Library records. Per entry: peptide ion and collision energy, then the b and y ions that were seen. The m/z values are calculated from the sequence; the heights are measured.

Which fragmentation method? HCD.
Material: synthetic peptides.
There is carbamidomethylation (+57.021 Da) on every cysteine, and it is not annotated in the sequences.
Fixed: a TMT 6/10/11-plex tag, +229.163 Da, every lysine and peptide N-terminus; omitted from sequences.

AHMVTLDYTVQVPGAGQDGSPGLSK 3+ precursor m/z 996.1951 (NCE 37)
1. 285.16 [6] (b3++)
2. 301.21 [8] (b1)
3. 334.69 [10] (b4++)
4. 365.74 [2] (y5++)
5. 376.28 [22] (y1)
6. 385.22 [22] (b5++)
7. 438.27 [19] (b2)
8. 441.76 [5] (b6++)
9. 463.31 [22] (y2)
10. 499.27 [100] (b7++)
11. 569.31 [27] (b3)
12. 576.39 [6] (y3)
13. 580.80 [12] (b8++)
14. 631.33 [14] (b9++)
15. 633.41 [6] (y4)
16. 668.38 [33] (b4)
17. 680.86 [2] (b10++)
18. 700.37 [16] (y13++)
19. 730.47 [73] (y5)
20. 749.91 [2] (y14++)
21. 769.42 [19] (b5)
22. 817.50 [7] (y6)
23. 874.52 [32] (y7)
24. 882.51 [11] (b6)
25. 989.55 [12] (y8)
26. 997.53 [36] (b7)
27. 1117.61 [2] (y9)
28. 1160.60 [11] (b8)
29. 1174.63 [8] (y10)
30. 1245.66 [4] (y11)
31. 1261.64 [7] (b9)
32. 1262.64 [2] (b23++)
33. 1302.69 [4] (y12)
34. 1343.69 [2] (y24++)
35. 1360.71 [4] (b10)
36. 1399.74 [30] (y13)
37. 1488.77 [8] (b11)
38. 1498.81 [1] (y14)

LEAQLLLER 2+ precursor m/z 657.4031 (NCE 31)
1. 175.12 [100] (y1)
2. 304.16 [6] (y2)
3. 343.25 [38] (b1)
4. 417.25 [6] (y3)
5. 472.30 [38] (b2)
6. 530.33 [6] (y4)
7. 543.33 [12] (b3)
8. 671.39 [50] (b4)
9. 771.47 [12] (y6)
10. 784.48 [69] (b5)
11. 842.51 [38] (y7)
12. 897.56 [69] (b6)
13. 971.55 [50] (y8)
14. 1010.64 [31] (b7)
15. 1139.69 [44] (b8)

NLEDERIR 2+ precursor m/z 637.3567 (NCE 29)
1. 175.12 [12] (y1)
2. 288.20 [4] (y2)
3. 344.21 [11] (b1)
4. 444.30 [17] (y3)
5. 457.30 [8] (b2)
6. 493.76 [4] (b6++)
7. 550.30 [12] (b7++)
8. 573.35 [72] (y4)
9. 586.34 [22] (b3)
10. 688.37 [17] (y5)
11. 701.37 [100] (b4)
12. 817.42 [4] (y6)
13. 830.41 [21] (b5)
14. 930.50 [8] (y7)
15. 986.51 [8] (b6)